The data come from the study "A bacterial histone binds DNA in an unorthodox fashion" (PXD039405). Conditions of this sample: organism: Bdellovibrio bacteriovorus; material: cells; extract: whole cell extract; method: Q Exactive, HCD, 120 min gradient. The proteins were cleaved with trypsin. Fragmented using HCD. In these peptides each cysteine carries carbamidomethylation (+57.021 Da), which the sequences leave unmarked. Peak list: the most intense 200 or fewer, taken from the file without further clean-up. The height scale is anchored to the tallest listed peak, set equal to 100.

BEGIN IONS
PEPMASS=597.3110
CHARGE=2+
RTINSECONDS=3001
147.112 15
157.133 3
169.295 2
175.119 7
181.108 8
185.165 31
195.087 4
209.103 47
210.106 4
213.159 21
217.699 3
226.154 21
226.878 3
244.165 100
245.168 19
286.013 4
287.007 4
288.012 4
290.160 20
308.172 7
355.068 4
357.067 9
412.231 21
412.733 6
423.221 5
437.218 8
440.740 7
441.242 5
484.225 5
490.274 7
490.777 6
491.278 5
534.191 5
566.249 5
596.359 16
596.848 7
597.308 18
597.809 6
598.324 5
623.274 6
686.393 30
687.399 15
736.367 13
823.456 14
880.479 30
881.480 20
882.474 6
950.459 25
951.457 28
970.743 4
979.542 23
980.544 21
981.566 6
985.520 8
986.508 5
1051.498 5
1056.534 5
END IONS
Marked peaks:
147.112: y1
181.108: a2
185.165: internal LV-28
209.103: b2
210.106: b2 13C
213.159: internal LV
226.154: y2-18
244.165: y2
245.168: y2 13C
290.160: b3-18
308.172: b3
437.218: b4
566.249: b5
597.308: precursor^2
597.809: precursor^2 13C
623.274: b6
736.367: b7
950.459: b9
951.457: b9 13C
985.520: y9
Top candidate: HAVEEGLVDPK
P(correct): 0.99
Modifications: none | Elemental formula: C52H84N14O18 | Explained intensity: 55% | Stretches of unproven order: H1-A2, V8-D9